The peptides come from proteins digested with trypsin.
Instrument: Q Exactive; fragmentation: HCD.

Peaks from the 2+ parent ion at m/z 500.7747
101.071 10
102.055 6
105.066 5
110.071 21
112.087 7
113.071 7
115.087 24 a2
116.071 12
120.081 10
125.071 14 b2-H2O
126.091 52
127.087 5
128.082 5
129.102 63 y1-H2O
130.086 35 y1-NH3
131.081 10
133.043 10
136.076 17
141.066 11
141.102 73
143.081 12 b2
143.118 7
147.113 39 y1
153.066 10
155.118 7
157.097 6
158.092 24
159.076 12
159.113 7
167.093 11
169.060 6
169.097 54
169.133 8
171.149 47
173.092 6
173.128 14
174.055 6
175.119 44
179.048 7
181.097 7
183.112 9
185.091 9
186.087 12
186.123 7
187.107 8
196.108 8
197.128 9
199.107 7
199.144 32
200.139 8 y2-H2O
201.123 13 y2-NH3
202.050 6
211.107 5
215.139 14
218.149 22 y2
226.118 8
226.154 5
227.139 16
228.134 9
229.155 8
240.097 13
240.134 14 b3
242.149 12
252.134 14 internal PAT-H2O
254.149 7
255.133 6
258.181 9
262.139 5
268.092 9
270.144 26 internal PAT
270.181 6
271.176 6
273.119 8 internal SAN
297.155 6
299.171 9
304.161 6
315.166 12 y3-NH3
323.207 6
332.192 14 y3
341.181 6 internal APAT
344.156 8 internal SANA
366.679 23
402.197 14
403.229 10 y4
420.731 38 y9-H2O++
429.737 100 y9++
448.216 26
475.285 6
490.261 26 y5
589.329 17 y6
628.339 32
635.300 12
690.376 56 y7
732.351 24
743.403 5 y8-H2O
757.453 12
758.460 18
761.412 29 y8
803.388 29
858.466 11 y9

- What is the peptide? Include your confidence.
  AAPATVSANAK
Probability correct: 99%

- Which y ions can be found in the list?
  y1, y2, y3, y4, y5, y6, y7, y8 and y9.

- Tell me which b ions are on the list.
  b2 and b3.

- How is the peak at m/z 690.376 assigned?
  m/z 690.376, ion y7, the last 7 residues (TVSANAK), charge 1+.

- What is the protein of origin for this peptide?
  SRP40, C-terminal domain containing protein (Bma-dao-5, A0A4E9FHS5), residues 652 to 662.